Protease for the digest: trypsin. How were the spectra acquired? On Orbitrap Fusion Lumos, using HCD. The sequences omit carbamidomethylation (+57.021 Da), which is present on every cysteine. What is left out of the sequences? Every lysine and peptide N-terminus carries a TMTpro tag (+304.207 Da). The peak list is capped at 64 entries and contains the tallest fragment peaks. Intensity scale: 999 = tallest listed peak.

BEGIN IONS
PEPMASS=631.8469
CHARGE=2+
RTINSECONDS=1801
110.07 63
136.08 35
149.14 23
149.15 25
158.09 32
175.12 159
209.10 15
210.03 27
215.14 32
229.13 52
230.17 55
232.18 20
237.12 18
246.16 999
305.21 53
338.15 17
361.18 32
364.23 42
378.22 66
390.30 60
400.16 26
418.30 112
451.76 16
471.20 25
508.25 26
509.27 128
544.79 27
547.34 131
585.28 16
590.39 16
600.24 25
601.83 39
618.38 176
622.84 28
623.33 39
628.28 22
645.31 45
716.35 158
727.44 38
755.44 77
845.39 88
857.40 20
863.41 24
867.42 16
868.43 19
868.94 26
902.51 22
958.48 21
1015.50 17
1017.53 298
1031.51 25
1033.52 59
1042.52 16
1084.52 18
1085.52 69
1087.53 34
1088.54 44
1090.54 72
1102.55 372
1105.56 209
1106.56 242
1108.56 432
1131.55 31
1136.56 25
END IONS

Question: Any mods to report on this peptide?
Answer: Negative.

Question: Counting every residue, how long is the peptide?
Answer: The peptide is 8 residues long.

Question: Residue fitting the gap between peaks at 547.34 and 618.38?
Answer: The separation is 71.04, consistent with alanine (A) at residue mass 71.04.

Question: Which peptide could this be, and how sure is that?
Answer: IEAHFDAR (prob. 0.99)

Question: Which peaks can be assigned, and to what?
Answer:
- 246.16: y2+
- 1017.53: b6+
- 618.38: b3+
- 175.12: y1+
- 716.35: y6+
- 547.34: b2+
- 509.27: b6++
- 418.30: b1+
- 845.39: y7+
- 755.44: b4+
- 378.22: b4++
- 110.07: imm(H)
- 390.30: a1+
- 305.21: whole tag
- 229.13: y2-NH3+
- 645.31: y5+
- 623.33: precursor-NH3++
- 727.44: a4+
- 361.18: y3+
- 158.09: y1-NH3+
- 622.84: precursor-H2O++
- 544.79: b7++
- 508.25: y4+
- 400.16: internal HFD
- 471.20: internal AHFD
- 628.28: y5-NH3+
- 902.51: b5+
- 338.15: internal EAH
- 451.76: b5++
- 590.39: a3+
- 209.10: internal AH

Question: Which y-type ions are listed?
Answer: y1, y2, y3, y4, y5, y6 and y7.